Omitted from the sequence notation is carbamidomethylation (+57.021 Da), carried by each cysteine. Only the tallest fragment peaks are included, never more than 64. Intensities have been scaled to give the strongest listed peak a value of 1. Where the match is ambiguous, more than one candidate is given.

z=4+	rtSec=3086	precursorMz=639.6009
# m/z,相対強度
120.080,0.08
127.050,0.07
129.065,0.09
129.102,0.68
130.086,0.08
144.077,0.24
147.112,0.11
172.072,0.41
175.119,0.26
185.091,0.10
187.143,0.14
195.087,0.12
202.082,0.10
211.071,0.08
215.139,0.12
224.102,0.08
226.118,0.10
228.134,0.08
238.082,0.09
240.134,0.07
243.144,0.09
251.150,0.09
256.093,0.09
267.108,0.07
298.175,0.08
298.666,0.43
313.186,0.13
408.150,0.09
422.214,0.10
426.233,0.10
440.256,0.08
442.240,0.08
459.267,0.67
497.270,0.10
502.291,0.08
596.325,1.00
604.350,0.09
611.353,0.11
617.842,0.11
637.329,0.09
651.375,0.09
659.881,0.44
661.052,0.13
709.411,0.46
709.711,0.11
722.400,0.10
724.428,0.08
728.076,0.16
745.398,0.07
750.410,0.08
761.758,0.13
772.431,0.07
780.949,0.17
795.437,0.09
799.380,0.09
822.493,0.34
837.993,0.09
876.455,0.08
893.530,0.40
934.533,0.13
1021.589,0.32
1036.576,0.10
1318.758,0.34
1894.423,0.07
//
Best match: (+43.01)-QTTSNLGHLNKPSIQALIHGLNR
How sure: 0.99
Other contenders: none found
Modifications: carbamylation on the N-terminus
Calculated mass: 2554.3728 Da
Explained intensity: 72%
Bond coverage: 16 of 22
Taxon: Homo sapiens
Order not shown by the fragments: S4-N5, H8-L9, N10-K11, S13-I14, G20-N22
Annotation: {"144.077": "a1", "172.072": "b1", "175.119": "y1", "185.091": "internal PS", "195.087": "internal GH", "202.082": "internal SN", "228.134": "internal NL", "243.144": "internal NK", "251.150": "internal HL", "256.093": "b2-NH3", "298.175": "internal PSI", "298.666": "y5 2+", "313.186": "internal KPS", "422.214": "internal NLGH", "426.233": "internal PSIQ", "440.256": "y12 3+", "442.240": "y4-NH3", "459.267": "y4", "497.270": "internal PSIQA", "596.325": "y5", "604.350": "y16 3+", "611.353": "y11 2+", "651.375": "y12-NH3 2+", "659.881": "y12 2+", "661.052": "y18 3+", "709.411": "y6", "728.076": "y20 3+", "761.758": "y21 3+", "772.431": "y14-NH3 2+", "780.949": "y14 2+", "795.437": "y22 3+", "822.493": "y7", "893.530": "y8", "934.533": "y17 2+", "1021.589": "y9", "1318.758": "y12"}

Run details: Sample from Homo sapiens. Recorded for this sample: clinical group: histologically normal; time: adult; material: natural killer cells; extract: basic reversed-phase peptide fractionation; method: basic reversed-phase fractionation, LTQ Orbitrap Elite; fraction: 10. Proteolysis was carried out with trypsin. For these spectra the fragmentation method was HCD.